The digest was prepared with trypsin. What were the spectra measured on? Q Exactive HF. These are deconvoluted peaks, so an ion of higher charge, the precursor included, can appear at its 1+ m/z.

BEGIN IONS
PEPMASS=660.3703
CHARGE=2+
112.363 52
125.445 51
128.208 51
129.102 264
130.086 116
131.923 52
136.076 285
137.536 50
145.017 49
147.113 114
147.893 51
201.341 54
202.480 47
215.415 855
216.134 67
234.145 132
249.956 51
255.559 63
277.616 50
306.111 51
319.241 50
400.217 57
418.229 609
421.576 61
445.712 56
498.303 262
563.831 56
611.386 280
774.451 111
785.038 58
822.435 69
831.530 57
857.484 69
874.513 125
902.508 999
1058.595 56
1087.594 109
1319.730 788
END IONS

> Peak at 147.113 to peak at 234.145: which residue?
The difference is 87.032, which corresponds to serine (S), residue mass 87.032.

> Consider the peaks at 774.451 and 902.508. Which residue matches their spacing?
The spacing comes out at 128.057. That corresponds to glutamine (Q), residue mass 128.059.

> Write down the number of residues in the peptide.
It contains 11 residues.

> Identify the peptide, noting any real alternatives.
* RIIDIYQPSSK - 99%

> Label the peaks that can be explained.
129.102 -> y1-18, 130.086 -> y1-17, 136.076 -> imm Y, 147.113 -> y1, 216.134 -> y2-18, 234.145 -> y2, 400.217 -> y4-18, 418.229 -> y4, 498.303 -> b4, 611.386 -> b5, 774.451 -> b6, 822.435 -> y7, 874.513 -> a7, 902.508 -> b7, 1319.730 -> precursor

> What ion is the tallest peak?
The annotation at m/z 902.508 is b7, which stands for the first 7 residues (RIIDIYQ), charge 1+.

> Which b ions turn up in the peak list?
b4, b5, b6 and b7.

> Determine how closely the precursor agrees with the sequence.
The calculated value is m/z 660.3695, and the resulting error is +1.2 ppm.

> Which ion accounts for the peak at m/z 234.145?
mz=234.145; ion=y2; description=the last 2 residues (SK), charge 1+